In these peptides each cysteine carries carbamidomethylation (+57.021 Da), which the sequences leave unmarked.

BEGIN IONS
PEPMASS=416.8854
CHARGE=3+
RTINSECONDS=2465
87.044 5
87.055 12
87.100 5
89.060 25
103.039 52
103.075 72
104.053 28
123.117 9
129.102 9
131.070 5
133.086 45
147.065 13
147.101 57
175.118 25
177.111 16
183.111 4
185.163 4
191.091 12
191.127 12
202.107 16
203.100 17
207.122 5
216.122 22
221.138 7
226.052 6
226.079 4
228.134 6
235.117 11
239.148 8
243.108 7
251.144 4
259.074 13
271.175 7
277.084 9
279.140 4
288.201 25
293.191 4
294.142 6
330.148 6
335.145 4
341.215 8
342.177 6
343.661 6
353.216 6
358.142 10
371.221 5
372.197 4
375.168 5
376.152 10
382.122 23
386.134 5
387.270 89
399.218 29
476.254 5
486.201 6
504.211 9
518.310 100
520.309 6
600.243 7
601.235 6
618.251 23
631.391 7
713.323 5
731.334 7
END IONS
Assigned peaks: 175.118 y1, 288.201 y2, 387.270 y3, 518.310 y4, 631.391 y5, 277.084 b2, 376.152 b3, 504.211 b4, 618.251 b5, 731.334 b6, 271.175 y2-NH3, 251.144 y4-NH3^2, 259.074 b2-H2O, 358.142 b3-H2O, 486.201 b4-H2O, 600.243 b5-H2O, 713.323 b6-H2O, 342.177 internal VQN, 375.168 internal M(ox)VQ, 87.055 imm. N, 104.053 imm. M
ID: EM(ox)VQNLMVLR - 99%
Monoisotopic mass: 1247.6366 Da | Cleavages seen: 8 of 9 | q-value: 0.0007 | Measured neutral mass: 1247.634 Da | Order not fixed by the main ion series: E1-M2

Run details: The sample derives from Homo sapiens. The study asks which posttranslational modifications of G6PD depend on acetylation of lysine 403. Site-specifically acetylated, Flag-tagged G6PD (acetyl-K403, or a control variant) was expressed in HEK293T cells by genetic code expansion, co-expressed with active Fyn kinase or catalytically inactive Fyn. It was then immunoprecipitated and analysed by LC-MS/MS for modification sites. Anti-Flag immunoprecipitation of G6PD, SDS-PAGE band excision, DTT/iodoacetamide, in-gel trypsin digestion, C18 desalting; nano reversed-phase LC (Reprosil, 60 min gradient), Q Exactive Plus positive mode, top-10 HCD. Conditions of this sample: strain: HEK293T; material: immunoprecipitated Flag-tagged G6PD (gel band); extract: anti-Flag immunoprecipitation, in-gel tryptic digest. The digestion used trypsin. Acquired with HCD fragmentation.